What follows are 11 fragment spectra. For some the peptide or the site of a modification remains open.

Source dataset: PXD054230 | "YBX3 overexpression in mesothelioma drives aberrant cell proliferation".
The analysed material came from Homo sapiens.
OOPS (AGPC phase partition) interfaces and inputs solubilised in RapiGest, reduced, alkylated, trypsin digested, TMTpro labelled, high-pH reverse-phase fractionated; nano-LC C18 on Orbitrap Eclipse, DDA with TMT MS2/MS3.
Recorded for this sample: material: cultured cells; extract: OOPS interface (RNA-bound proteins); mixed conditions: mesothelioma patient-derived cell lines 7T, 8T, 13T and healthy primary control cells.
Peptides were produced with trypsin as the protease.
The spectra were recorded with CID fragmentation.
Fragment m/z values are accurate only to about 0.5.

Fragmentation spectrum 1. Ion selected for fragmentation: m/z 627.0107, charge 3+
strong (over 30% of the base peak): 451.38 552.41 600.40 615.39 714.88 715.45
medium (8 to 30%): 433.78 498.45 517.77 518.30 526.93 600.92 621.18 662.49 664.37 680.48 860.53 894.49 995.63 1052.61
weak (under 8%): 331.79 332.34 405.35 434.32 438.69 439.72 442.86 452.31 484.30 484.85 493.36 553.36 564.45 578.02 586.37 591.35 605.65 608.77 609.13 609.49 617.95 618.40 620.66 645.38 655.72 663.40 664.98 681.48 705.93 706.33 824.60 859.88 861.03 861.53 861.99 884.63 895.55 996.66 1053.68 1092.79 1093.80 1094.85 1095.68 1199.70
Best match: (tmtpro)-AGSTSWTGFQTK(tmtpro), probability 0.99
Modified residues: a TMTpro tag on the N-terminus and a TMTpro tag on K12
Formula: C72[13C]14H133N17[15N]4O25
Calculated mass: 1878.0133 Da
Mass error: -1.6 ppm
From protein: RNA-binding protein 28 (RBM28, Q9NW13)
Annotation: y1 = 451.38 | y2 = 552.41 | y3 = 680.48 | y5 = 884.63 | y6++ = 493.36 | y7++ = 586.37 | b6 = 894.49 | b7 = 995.63 | b7++ = 498.45 | b8 = 1052.61 | b8++ = 526.93 | b9 = 1199.70 | b9++ = 600.40 | b10++ = 664.37 | b11++ = 714.88 | y1-NH3 = 434.32 | y3-H2O = 662.49 | b8-H2O++ = 517.77 | a2 = 405.35 | y1 iso1 = 452.31 | y2 iso1 = 553.36 | y3 iso1 = 681.48 | b6 iso1 = 895.55 | b7 iso1 = 996.66 | b8 iso1 = 1053.68

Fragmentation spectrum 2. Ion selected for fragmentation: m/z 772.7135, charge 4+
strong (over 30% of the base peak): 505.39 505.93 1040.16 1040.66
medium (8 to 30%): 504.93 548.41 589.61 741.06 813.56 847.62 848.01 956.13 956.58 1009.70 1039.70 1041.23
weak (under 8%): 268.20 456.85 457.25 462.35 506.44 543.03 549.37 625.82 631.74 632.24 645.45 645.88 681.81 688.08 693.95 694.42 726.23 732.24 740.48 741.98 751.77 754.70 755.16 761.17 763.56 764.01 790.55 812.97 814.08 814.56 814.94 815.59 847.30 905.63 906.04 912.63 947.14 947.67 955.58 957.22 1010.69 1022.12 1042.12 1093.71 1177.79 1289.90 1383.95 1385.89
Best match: (tmtpro)-LK(tmtpro)AEPAAPPAAPSTPAPPPAVPK(tmtpro), probability 0.90
Modified residues: a TMTpro tag on the N-terminus, a TMTpro tag on K2 and a TMTpro tag on K23
Formula: C125[13C]21H238N28[15N]6O37
Calculated mass: 3086.8314 Da
Mass error: -2.1 ppm
From protein: Protein PRRC2A (PRRC2A, P48634)
Annotation: y2 = 548.41 | y6 = 912.63 | y6++ = 456.85 | y7 = 1009.70 | y7++ = 505.39 | y9 = 1177.79 | y9++ = 589.61 | b7 = 1289.90 | b7++ = 645.45 | b8++ = 693.95 | b11++ = 813.56 | b13++ = 905.63 | b14++ = 956.13 | b16++ = 1040.16 | y2 iso1 = 549.37 | y7 iso1 = 1010.69

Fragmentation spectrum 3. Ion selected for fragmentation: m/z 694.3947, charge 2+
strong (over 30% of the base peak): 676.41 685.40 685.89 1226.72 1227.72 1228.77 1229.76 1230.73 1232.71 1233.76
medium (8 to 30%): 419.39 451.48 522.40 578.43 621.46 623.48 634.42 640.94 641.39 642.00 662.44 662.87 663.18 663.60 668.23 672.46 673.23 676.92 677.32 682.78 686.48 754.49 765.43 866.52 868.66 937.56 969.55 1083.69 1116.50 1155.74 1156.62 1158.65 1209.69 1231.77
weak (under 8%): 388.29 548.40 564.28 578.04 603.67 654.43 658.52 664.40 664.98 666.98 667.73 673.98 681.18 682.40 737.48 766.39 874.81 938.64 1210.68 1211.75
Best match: (tmtpro)-NTNMTAK(tmtpro), probability 0.99
Modified residues: a TMTpro tag on the N-terminus and a TMTpro tag on K7
Formula: C46[13C]14H104N12[15N]4O18S
Calculated mass: 1386.7786 Da
Mass error: -2.7 ppm
From protein: Plectin (PLEC, Q15149)
Annotation: y1 = 451.48 | y2 = 522.40 | y3 = 623.48 | y4 = 754.49 | y5 = 868.66 | y6 = 969.55 | b1 = 419.39 | b3 = 634.42 | b4 = 765.43 | b5 = 866.52 | b6 = 937.56 | prec-H2O++ = 685.40 | b4 iso1 = 766.39 | b6 iso1 = 938.64

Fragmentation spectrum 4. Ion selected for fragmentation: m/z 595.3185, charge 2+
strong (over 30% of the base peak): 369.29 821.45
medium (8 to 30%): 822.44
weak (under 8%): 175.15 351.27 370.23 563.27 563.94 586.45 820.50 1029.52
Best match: (tmtpro)-THYDPPR, probability 0.90
Modified residues: a TMTpro tag on the N-terminus
Formula: C47[13C]7H81N13[15N]2O15
Calculated mass: 1188.6212 Da
Mass error: +1.0 ppm
Annotation: y1 = 175.15 | y3 = 369.29 | b4 = 821.45 | y3-H2O = 351.27 | y3 iso1 = 370.23 | b4 iso1 = 822.44

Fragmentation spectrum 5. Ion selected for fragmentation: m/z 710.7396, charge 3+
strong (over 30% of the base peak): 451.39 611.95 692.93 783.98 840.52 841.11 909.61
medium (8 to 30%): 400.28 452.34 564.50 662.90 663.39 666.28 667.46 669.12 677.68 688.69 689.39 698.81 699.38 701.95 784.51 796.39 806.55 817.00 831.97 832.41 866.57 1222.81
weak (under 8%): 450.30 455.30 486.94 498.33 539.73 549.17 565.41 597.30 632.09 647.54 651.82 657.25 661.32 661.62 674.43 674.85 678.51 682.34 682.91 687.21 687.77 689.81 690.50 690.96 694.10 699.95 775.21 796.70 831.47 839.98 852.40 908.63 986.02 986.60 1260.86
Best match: (tmtpro)-VYWELTDLNQIK(tmtpro), probability 0.90
Modified residues: a TMTpro tag on the N-terminus and a TMTpro tag on K12
Formula: C87[13C]14H158N18[15N]4O27
Calculated mass: 2129.2018 Da
Mass error: -2.3 ppm
From protein: T-cell immunomodulatory protein (ITFG1, Q8TB96)
Annotation: y1 = 451.39 | y2 = 564.50 | y4 = 806.55 | y9++ = 689.39 | b8++ = 662.90 | b10++ = 783.98 | b11++ = 840.52 | y1 iso1 = 452.34 | y2 iso1 = 565.41

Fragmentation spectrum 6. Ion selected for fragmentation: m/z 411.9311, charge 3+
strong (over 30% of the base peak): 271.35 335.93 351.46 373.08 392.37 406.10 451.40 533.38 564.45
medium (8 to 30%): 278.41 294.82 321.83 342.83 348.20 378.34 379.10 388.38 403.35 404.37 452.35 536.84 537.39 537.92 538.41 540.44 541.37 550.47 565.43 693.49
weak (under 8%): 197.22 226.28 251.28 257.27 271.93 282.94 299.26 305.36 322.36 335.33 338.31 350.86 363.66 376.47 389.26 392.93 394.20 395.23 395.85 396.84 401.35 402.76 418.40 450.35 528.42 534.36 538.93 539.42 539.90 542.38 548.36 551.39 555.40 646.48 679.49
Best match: (tmtpro)-GPGPGIK(tmtpro), probability 0.70
Annotation: y1 = 451.40 | y2 = 564.45 | y5++ = 388.38 | b5++ = 335.93 | b6++ = 392.37 | prec-H2O+++ = 406.10 | y1 iso1 = 452.35 | y2 iso1 = 565.43

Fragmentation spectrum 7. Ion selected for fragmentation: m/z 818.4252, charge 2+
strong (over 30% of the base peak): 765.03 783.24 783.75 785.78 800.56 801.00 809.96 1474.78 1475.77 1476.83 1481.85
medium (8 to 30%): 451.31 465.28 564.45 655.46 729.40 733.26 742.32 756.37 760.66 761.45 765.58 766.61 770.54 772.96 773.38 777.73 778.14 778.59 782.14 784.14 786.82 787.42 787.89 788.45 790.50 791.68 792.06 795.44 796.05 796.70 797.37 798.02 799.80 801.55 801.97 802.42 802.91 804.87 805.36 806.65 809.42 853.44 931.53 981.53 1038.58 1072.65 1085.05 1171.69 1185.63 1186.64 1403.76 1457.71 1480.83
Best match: (tmtpro)-C(cam)VC(cam)EQGFK(tmtpro), probability 0.99
Modified residues: a TMTpro tag on the N-terminus, carbamidomethylation on C1, carbamidomethylation on C3 and a TMTpro tag on K8
Formula: C58[13C]14H116N14[15N]4O20S2
Calculated mass: 1634.8406 Da
Mass error: -2.9 ppm
From protein: Tenascin (TNC, P24821)
Annotation: y1 = 451.31 | y3 = 655.46 | y4 = 783.75 | y6 = 1072.65 | y7 = 1171.69 | b1 = 465.28 | b2 = 564.45 | b4 = 853.44 | b5 = 981.53 | b6 = 1038.58 | b7 = 1185.63 | prec-H2O++ = 809.42 | b7 iso1 = 1186.64

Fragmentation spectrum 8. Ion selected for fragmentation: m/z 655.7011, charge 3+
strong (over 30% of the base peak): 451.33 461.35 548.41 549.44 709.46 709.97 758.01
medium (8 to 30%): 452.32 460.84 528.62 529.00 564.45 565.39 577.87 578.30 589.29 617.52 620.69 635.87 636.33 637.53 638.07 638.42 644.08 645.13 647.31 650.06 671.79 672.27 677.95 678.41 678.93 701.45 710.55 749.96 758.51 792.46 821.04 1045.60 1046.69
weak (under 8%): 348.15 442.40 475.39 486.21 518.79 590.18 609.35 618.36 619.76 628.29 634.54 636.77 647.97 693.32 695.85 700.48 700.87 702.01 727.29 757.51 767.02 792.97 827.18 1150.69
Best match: (tmtpro)-ENFIYLADFPK(tmtpro), probability 0.45
Annotation: y1 = 451.33 | y2 = 548.41 | b5++ = 486.21 | b7++ = 578.30 | b10++ = 758.01 | y4-H2O = 792.46 | y8++ or b8++ = 635.87 | b3-NH3 or y3-NH3 = 678.41 | y9++ or b9++ = 709.46 | prec-H2O+++ = 650.06 | y2 iso1 = 549.44

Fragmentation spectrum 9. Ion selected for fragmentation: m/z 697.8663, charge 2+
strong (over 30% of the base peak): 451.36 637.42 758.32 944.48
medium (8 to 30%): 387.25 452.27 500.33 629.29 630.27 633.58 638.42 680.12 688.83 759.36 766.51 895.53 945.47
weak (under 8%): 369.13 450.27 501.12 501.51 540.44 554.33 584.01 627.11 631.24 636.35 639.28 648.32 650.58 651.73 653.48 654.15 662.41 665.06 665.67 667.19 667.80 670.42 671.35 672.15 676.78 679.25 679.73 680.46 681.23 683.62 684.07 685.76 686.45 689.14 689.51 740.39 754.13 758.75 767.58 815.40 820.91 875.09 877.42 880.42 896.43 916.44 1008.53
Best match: (ac)-SWALEEWK(tmtpro), probability 0.99
Modified residues: acetylation on the N-terminus and a TMTpro tag on K8
Formula: C60[13C]7H96N12[15N]2O18
Calculated mass: 1393.7203 Da
Mass error: -1.6 ppm
From protein: Centromere protein F (CENPF, P49454)
Annotation: y1 = 451.36 | y2 = 637.42 | y3 = 766.51 | y4 = 895.53 | y5 = 1008.53 | y7++ = 633.58 | b3 = 387.25 | b4 = 500.33 | b5 = 629.29 | b6 = 758.32 | b7 = 944.48 | b3-H2O = 369.13 | b6-H2O = 740.39 | a7 = 916.44 | prec-H2O++ = 688.83 | y1 iso1 = 452.27 | b5 iso1 = 630.27 | y2 iso1 = 638.42 | y3 iso1 = 767.58 | y4 iso1 = 896.43 | b7 iso1 = 945.47

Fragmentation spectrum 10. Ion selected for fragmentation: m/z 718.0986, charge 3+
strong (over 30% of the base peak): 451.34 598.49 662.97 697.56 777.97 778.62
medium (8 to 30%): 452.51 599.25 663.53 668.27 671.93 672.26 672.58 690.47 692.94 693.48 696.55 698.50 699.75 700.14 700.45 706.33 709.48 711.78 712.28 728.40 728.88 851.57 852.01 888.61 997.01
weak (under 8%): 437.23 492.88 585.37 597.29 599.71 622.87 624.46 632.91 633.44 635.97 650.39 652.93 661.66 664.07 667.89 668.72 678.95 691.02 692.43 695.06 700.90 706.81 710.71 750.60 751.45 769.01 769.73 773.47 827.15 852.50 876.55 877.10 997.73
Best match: (tmtpro)-ELLLDPQQTLVFK(tmtpro), probability 0.90
Modified residues: a TMTpro tag on the N-terminus and a TMTpro tag on K13
Formula: C88[13C]14H168N18[15N]4O27
Calculated mass: 2151.2800 Da
Mass error: -2.8 ppm
From protein: C2 domain-containing protein 3 (C2CD3, Q4AC94)
Annotation: y1 = 451.34 | y2 = 598.49 | y3 = 697.56 | y8++ = 632.91 | y9++ = 690.47 | b4 = 773.47 | b5 = 888.61 | b9++ = 671.93 | b10++ = 728.40 | b11++ = 777.97 | b9-H2O++ = 662.97 | prec-H2O+++ = 712.28 | y1 iso1 = 452.51 | y3 iso1 = 698.50

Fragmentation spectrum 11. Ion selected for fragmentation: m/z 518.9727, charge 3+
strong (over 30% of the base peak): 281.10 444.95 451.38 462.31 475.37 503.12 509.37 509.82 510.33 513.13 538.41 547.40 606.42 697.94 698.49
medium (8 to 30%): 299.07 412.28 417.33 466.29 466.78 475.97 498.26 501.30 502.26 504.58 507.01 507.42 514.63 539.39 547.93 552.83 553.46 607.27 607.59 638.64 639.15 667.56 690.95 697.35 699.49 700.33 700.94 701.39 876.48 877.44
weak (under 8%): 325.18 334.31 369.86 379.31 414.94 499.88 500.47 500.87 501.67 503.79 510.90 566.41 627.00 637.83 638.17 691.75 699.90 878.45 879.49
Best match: (tmtpro)-TTVPNAESK(tmtpro), probability 0.90
Modified residues: a TMTpro tag on the N-terminus and a TMTpro tag on K9
Formula: C55[13C]14H117N13[15N]4O22
Calculated mass: 1553.8910 Da
Mass error: +3.4 ppm
From protein: THO complex subunit 2 (THOC2, Q8NI27)
Annotation: y1 = 451.38 | y2 = 538.41 | y3 = 667.56 | y3++ = 334.31 | y4++ = 369.86 | y6++ = 475.37 | b2 = 507.42 | b3 = 606.42 | b6++ = 444.95 | b7++ = 509.37 | b8++ = 552.83 | y8-H2O++ = 566.41 | b7-H2O++ = 500.47 | prec-H2O+++ = 513.13 | y2 iso1 = 539.39 | b3 iso1 = 607.27